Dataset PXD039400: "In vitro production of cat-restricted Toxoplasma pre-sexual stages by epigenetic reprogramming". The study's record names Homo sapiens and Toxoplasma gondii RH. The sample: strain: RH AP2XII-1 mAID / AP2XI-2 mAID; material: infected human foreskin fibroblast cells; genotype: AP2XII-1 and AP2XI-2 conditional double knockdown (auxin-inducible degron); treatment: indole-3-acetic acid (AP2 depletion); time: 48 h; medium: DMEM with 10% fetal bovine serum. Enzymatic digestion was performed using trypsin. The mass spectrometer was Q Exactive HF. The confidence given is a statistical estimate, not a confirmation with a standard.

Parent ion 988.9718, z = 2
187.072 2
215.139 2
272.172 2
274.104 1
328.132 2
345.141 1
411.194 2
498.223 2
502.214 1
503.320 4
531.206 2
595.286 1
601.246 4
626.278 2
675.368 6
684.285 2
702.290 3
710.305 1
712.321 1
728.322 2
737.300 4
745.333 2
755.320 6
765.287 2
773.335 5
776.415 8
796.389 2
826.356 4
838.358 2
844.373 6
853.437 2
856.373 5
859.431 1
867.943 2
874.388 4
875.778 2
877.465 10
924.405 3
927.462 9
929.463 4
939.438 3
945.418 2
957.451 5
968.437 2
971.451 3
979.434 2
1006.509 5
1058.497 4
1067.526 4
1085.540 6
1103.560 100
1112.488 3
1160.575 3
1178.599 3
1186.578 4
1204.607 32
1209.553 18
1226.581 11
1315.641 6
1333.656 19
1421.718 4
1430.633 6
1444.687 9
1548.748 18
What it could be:
  EIGESQETPETTGDTAALK, probability 99%
Modifications: none | Formula: C81H133N21O36 | Intensity explained: 66% | Bonds covered: 9 of 18 | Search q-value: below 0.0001 | Protein: ABC transporter transmembrane region domain-containing protein (TGRH88_021900, A0A7J6KG30) | Protein positions: 510-528 | Neutral mass: 1975.929 Da | Order not shown by the fragments: E1-E4, S5-Q6, G13-D14, T15-K19
Interpreted peaks:
187.072	int. GE
215.139	a2
274.104	int. GES
345.141	int. ESQ
411.194	b4-H2O
498.223	b5-H2O
503.320	y5
601.246	int. PETTGD
626.278	b6-H2O
675.368	y7
745.333	a7
755.320	b7-H2O
773.335	b7
776.415	y8
856.373	b8-H2O
874.388	b8
877.465	y9
1006.509	y10
1085.540	y11-H2O
1103.560	y11
1204.607	y12
1315.641	y13-H2O
1333.656	y13
1444.687	y14-NH3
1548.748	y15